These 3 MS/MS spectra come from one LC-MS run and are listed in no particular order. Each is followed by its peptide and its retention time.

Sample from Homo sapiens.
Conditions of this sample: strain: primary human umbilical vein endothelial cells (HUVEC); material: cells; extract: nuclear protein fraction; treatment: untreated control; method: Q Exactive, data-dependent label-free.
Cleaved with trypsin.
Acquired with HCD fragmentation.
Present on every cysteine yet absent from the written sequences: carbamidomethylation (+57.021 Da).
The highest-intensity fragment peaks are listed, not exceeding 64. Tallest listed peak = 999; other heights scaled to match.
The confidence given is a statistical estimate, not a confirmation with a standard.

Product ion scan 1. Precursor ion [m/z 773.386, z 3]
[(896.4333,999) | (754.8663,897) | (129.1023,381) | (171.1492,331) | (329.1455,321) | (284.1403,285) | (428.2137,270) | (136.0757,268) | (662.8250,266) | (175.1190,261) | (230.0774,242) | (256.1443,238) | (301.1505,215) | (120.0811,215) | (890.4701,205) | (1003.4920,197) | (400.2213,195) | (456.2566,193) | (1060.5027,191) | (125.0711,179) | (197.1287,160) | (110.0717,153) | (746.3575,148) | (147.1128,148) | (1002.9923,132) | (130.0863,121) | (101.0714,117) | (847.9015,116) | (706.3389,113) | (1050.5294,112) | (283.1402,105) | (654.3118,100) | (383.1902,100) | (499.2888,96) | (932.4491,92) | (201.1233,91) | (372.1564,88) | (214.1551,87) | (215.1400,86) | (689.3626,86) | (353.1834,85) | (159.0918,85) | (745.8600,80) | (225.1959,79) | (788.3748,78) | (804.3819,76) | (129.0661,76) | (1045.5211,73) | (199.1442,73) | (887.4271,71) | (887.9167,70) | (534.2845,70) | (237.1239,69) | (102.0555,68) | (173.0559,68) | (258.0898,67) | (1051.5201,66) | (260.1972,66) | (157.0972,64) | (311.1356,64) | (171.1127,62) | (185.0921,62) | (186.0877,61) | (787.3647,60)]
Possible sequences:
- VVN[+0.9840]GGVPWPSPCPSPSSRPPSR	99%
Ion assignments:
  129.10 GV-CO internal
  157.10 GV internal
  159.09 immonium W
  171.15 a2
  173.06 N[+0.9840]G internal
  175.12 y1
  185.09 PS internal
  197.13 VP internal
  199.14 b2
  230.08 N[+0.9840]GG internal
  256.14 PW-CO internal
  258.09 PC internal
  284.14 PW internal
  329.15 VN[+0.9840]GG internal
  353.18 b4-H2O
  400.22 a5
  428.21 b5
  456.26 y4
  534.28 y10^2
  654.31 y12-NH3^2
  662.83 y12^2
  706.34 y13^2
  745.86 y14-H2O^2
  746.36 y14-NH3^2
  754.87 y14^2
  847.90 y15^2
  887.43 y16-H2O^2
  887.92 y16-NH3^2
  896.43 y16^2
  1002.99 y19^2
  1003.49 y19^2 13C
  1050.53 y10-NH3
  1060.50 y20^2
Recorded at 84.6 min

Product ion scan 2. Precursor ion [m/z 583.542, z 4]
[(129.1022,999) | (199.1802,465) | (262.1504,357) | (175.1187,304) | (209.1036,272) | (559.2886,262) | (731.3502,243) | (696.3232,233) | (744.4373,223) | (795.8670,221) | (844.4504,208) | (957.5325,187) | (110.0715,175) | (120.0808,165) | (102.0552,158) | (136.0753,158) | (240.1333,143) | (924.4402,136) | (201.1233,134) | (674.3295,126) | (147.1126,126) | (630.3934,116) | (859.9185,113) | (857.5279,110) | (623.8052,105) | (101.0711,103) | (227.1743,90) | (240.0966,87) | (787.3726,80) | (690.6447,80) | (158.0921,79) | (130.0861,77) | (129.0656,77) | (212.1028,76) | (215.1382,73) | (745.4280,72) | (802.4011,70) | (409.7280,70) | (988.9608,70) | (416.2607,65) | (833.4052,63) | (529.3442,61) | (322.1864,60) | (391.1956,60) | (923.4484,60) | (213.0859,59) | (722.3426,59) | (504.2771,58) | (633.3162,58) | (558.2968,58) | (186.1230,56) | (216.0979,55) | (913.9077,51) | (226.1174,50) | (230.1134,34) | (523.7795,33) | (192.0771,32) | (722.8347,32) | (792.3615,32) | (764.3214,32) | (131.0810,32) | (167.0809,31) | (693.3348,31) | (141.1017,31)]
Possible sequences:
- LIQEEKENTEQRAEEIESR	99%
Ion assignments:
  101.07 immonium Q
  102.06 immonium E
  158.09 y1-NH3
  175.12 y1
  199.18 a2
  227.17 b2
  262.15 y2
  391.20 y3
  504.28 y4
  559.29 y9^2
  623.81 y10^2
  633.32 y5
  674.33 y11^2
  722.34 y12-H2O^2
  722.83 y12-NH3^2
  731.35 y12^2
  795.87 y13^2
  833.41 y7
  859.92 y14^2
  924.44 y15^2
  988.96 y16^2
Recorded at 25.8 min

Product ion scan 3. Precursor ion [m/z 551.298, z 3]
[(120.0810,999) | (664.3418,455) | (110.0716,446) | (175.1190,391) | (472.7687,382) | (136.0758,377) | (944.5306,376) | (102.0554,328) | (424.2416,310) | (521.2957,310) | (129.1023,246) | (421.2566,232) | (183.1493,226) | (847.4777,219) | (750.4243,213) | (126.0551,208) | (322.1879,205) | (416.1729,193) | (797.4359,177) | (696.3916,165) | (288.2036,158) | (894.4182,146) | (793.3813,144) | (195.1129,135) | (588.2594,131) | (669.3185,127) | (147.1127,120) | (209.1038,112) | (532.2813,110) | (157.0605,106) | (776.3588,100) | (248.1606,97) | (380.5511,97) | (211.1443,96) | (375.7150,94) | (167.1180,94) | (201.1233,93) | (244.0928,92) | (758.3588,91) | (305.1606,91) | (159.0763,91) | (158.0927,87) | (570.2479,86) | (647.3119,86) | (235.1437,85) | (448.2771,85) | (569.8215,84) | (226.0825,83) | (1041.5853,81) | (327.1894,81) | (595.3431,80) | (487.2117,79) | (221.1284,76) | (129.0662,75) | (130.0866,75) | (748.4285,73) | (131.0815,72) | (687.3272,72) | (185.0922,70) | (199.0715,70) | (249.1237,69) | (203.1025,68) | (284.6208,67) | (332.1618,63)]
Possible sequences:
- SSEPLPPPPPHVELR	99%
Ion assignments:
  102.06 immonium E
  110.07 immonium H
  157.06 b2-H2O
  158.09 y1-NH3
  175.12 y1
  288.20 y2
  327.19 y5^2
  375.72 y6^2
  424.24 y7^2
  472.77 y8^2
  521.30 y9^2
  569.82 y10^2
  750.42 y6
  847.48 y7
  944.53 y8
  1041.59 y9
Recorded at 69.5 min